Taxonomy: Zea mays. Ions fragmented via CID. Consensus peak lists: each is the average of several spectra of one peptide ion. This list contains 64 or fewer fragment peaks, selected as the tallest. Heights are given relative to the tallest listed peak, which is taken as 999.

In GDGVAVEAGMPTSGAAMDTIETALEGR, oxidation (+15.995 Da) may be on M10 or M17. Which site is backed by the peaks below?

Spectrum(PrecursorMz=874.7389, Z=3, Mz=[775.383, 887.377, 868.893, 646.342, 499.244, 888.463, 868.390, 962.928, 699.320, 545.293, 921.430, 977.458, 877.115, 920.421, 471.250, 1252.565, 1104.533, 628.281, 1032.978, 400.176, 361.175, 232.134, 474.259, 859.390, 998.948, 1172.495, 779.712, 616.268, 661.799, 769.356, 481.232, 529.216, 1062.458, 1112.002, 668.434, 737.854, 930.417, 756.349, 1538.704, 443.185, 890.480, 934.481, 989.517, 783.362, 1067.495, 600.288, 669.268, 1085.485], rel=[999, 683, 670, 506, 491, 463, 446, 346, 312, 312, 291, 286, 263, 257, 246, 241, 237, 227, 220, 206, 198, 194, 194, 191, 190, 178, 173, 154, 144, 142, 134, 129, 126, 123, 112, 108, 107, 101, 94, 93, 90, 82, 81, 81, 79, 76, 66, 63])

A modification at M17 accounts for y17++ at 868.390, b10+ at 887.377 and b13+ at 1172.495, whereas one at M10 does not. It sits on M17: GDGVAVEAGMPTSGAAM[Oxidation]DTIETALEGR.

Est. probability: 99%
Annotated peaks: y2+ 232.134 | y3+ 361.175 | b5+ 400.176 | a6+ 471.250 | y4+ 474.259 | b6-H2O+ 481.232 | b6+ 499.244 | y5+ 545.293 | a7+ 600.288 | b7+ 628.281 | y6+ 646.342 | y12++ 661.799 | b8+ 699.320 | b9+ 756.349 | y15++ 769.356 | y7+ 775.383 | y17-H2O++ 859.390 | y17++ 868.390 | y17++ isotope 868.893 | b10+ 887.377 | y8+ 888.463 | y9+ 989.517 | y21++ 1062.458 | b12+ 1085.485 | y10+ 1104.533 | y22++ 1112.002 | b13+ 1172.495